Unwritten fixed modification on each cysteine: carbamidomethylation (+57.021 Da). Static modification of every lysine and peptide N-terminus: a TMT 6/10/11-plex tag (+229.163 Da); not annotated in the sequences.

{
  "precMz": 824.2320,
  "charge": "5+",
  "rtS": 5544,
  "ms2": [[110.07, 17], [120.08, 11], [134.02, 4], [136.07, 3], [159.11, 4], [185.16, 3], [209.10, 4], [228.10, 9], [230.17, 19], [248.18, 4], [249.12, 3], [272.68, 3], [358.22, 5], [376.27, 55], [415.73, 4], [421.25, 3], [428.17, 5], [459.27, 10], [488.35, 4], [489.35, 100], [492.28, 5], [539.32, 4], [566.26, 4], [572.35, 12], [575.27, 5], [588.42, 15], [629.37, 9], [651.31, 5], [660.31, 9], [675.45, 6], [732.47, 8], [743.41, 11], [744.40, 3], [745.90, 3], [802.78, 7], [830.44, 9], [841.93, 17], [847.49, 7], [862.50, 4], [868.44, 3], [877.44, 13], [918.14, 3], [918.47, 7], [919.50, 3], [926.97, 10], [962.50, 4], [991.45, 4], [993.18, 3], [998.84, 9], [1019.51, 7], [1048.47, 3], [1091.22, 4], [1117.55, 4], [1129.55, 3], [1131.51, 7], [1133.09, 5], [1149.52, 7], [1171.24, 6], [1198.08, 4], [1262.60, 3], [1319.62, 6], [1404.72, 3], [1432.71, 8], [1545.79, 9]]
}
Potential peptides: {"QTIGN(+0.98)SCGTIGLIHAVANNQDKLEFEDGSVLK": "possible, 55%"}
Neutral mass: 4116.124 Da
Annotated peaks:
110.07 imm(H)
120.08 imm(F)
209.10 int. HA
230.17 whole tag
358.22 b1
376.27 y1
421.25 int. GLIH
459.27 b2
489.35 y2
572.35 b3
588.42 y3
629.37 b4
675.45 y4
732.47 y5
744.40 b5
841.93 b14(2+)
847.49 y6
868.44 b15-18(2+)
877.44 b15(2+)
918.14 b22(3+)
918.47 b16-17(2+)
919.50 y12(2+)
926.97 b16(2+)
962.50 b17(2+)
991.45 b7
998.84 b24(3+)
1019.51 b18(2+)
1048.47 b8
1131.51 b9-18
1133.09 y16(2+)
1149.52 b9
1198.08 b21(2+)
1262.60 b10
1319.62 b11
1432.71 b12
1545.79 b13

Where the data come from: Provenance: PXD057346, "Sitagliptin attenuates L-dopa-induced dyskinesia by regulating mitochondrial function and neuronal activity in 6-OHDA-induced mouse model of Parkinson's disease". Biological source: Mus musculus. Sample conditions: run type: fraction series; material: striatum; mixed conditions: vehicle + L-dopa and sitagliptin + L-dopa; fraction: fraction 03. Protease for the digest: trypsin. MS instrument: Orbitrap Exploris 240 | fragmentation: HCD.